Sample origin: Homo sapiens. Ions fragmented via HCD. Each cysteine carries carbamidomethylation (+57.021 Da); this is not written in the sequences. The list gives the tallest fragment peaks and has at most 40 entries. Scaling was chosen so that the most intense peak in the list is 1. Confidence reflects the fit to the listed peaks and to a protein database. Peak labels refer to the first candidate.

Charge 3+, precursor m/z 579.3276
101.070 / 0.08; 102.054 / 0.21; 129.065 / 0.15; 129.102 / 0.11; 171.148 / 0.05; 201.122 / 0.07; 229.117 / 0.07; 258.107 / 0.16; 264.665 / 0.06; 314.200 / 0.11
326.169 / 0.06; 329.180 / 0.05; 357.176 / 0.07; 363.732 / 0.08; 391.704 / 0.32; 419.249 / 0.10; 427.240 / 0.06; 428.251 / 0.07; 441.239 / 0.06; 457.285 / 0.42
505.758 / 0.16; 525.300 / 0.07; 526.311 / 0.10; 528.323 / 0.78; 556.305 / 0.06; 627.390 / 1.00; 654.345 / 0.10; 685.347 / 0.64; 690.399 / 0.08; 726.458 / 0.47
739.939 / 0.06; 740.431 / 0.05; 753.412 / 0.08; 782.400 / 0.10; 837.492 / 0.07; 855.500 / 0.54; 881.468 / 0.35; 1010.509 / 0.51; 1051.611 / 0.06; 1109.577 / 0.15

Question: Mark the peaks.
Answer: 457.29 = y4, 528.32 = y5 +A, 264.67 = y5^2, 627.39 = y6 +V, 314.20 = y6^2, 726.46 = y7 +V, 363.73 = y7^2, 855.50 = y8 +E, 428.25 = y8^2, 1051.61 = y10 +PV, 526.31 = y10^2, 690.40 = y13^2 +KAE, 739.94 = y14^2 +V, 129.07 = b2 +GA, 258.11 = b3 +E, 357.18 = b4 +V, 556.31 = b6 +KA, 685.35 = b7 +E, 782.40 = b8 +P, 391.70 = b8^2, 881.47 = b9 +V, 441.24 = b9^2, 1010.51 = b10 +E, 505.76 = b10^2, 1109.58 = b11 +V, 129.10 = y1-18, 837.49 = y8-18, 419.25 = y8-18^2, 101.07 = a2, 329.18 = a4, 201.12 = internal-EV-28, 229.12 = internal-EV, 326.17 = internal-EPV, 102.05 = imm E

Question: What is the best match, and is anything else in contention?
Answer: GAEVKAEPVEVVAPRGK (confidence 99%)

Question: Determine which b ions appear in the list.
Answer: b2, b3, b4, b6, b7, b8, b9, b10 and b11.

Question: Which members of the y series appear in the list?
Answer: y4, y5, y6, y7, y8, y10, y13 and y14.

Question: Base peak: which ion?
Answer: The ion y6 accounts for m/z 627.390: the last 6 residues (VAPRGK), charge 1+.